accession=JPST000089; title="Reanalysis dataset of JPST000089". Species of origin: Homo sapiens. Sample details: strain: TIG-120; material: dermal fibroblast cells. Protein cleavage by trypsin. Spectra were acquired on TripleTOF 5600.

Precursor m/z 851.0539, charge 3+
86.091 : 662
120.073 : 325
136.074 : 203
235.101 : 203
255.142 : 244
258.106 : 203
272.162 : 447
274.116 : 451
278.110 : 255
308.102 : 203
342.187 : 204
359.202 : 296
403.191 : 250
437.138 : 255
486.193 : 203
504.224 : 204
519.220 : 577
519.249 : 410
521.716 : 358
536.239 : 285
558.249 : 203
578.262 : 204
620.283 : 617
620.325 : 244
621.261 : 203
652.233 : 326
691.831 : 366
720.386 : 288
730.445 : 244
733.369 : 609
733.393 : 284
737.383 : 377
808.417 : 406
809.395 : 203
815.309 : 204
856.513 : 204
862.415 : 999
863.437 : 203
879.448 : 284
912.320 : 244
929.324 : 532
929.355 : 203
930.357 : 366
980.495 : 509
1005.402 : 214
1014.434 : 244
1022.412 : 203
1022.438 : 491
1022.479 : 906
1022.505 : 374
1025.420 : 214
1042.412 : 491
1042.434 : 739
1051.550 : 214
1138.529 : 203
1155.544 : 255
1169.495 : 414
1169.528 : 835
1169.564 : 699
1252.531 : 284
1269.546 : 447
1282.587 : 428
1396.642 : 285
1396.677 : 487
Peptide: C(cam)PSC(cam)FYNLLNLFC(cam)ELTC(cam)SPR
Certainty: secure
Modified residues: carbamidomethylation on C1, carbamidomethylation on C4, carbamidomethylation on C13 and carbamidomethylation on C17; Theoretical neutral mass: 2550.1164 Da; Precursor mass error: +9.2 ppm; Bonds covered: 11 of 19; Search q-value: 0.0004; Source protein: NPC intracellular cholesterol transporter 1 (NPC1, O15118); Organism: Homo sapiens; Measured neutral mass: 2550.140 Da; Order taken from the database: C1-F5, Y6-N7, T16-C17, S18-R20
Assigned peaks:
359.202,y3
620.283,y5
733.369,y6
862.415,y7
1022.438,y8
1169.495,y9
1282.587,y10
1396.642,y11
652.233,b5
929.324,b7
1042.412,b8
1269.546,b10
255.142,y2-17
1005.402,y8-17
1138.529,y18-18^2
1252.531,b10-17
136.074,imm Y